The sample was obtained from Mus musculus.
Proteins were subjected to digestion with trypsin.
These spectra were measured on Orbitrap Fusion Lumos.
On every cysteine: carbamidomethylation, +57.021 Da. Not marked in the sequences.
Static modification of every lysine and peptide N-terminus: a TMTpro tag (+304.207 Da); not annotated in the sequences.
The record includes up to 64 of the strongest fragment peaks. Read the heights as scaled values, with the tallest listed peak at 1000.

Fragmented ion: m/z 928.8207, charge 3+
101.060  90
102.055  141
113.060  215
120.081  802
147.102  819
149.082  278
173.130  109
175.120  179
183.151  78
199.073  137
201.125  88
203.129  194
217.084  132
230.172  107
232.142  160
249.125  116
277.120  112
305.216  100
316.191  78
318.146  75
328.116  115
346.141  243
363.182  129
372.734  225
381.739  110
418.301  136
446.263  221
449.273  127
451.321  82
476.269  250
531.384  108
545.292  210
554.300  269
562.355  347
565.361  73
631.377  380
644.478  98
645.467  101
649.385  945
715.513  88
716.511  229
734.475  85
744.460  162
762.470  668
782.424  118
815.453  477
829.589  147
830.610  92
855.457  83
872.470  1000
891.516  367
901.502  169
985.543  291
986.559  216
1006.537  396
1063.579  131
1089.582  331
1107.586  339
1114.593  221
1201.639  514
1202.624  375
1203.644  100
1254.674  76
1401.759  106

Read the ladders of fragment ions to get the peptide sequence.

Neutral precursor mass: 2783.440 Da, from m/z 928.8207 at charge 3+.

We read the y series from the C-terminus, starting from water plus a proton (19.018):
y1 175.120: +156.102 = R
y2 232.142: +57.022 = G
y3 363.182: +131.040 = M
y4 476.269: +113.087 = L/I
y(n) 815.453: +339.184 = a gap, left open
y(n) 872.470: +57.017 = G
y(n) 985.543: +113.073 = L/I
y(n) 1114.593: +129.050 = E
y(n) 1201.639: +87.046 = S
y(n) 1401.759: +200.120 = a gap consistent with L/I + S, or T + V
MH+ - last y ion: 1382.69 = a gap, left open

With a proton (1.007) as the starting point, the b ladder from the N-terminus reads:
b2 449.273: +448.266 = a gap consistent with G + S, after taking off the terminal +304.21
b3 562.355: +113.082 = L/I
b4 649.385: +87.030 = S
b5 762.470: +113.085 = L/I
b6 891.516: +129.046 = E
b7 1006.537: +115.021 = D
b8 1107.586: +101.049 = T
b9 1254.674: +147.088 = F

Given the precursor mass, the b ion at 1254.674 and the y ion at 1401.759 break bonds that are 129.02 apart: E

These steps get as far as [gap 448.266]LSLEDTFE[gap 200.120]SELG[gap 339.184]LMGR, leaving the gaps open. Each L may be isoleucine.

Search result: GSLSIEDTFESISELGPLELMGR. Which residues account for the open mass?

- (+304.21)-GS: calculated 448.261, observed 448.266
- SI: calculated 200.116, observed 200.120
- PLE: calculated 339.179, observed 339.184
The peptide's calculated mass is 2783.422 Da.

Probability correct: 99%
Annotation: 102.055 immonium E, 120.081 immonium F, 173.130 int SL-CO, 175.120 y1, 199.073 int DT-H2O, 201.125 int SL, 217.084 int DT, 232.142 y2, 249.125 int TF, 277.120 int FE, 305.216 whole tag, 363.182 y3, 449.273 b2, 476.269 y4, 562.355 b3, 631.377 b4-H2O, 649.385 b4, 734.475 a5, 744.460 b5-H2O, 762.470 b5, 815.453 y7, 855.457 y8-NH3, 872.470 y8, 891.516 b6, 985.543 y9, 1006.537 b7, 1089.582 b8-H2O, 1107.586 b8, 1114.593 y10, 1201.639 y11, 1254.674 b9, 1401.759 y13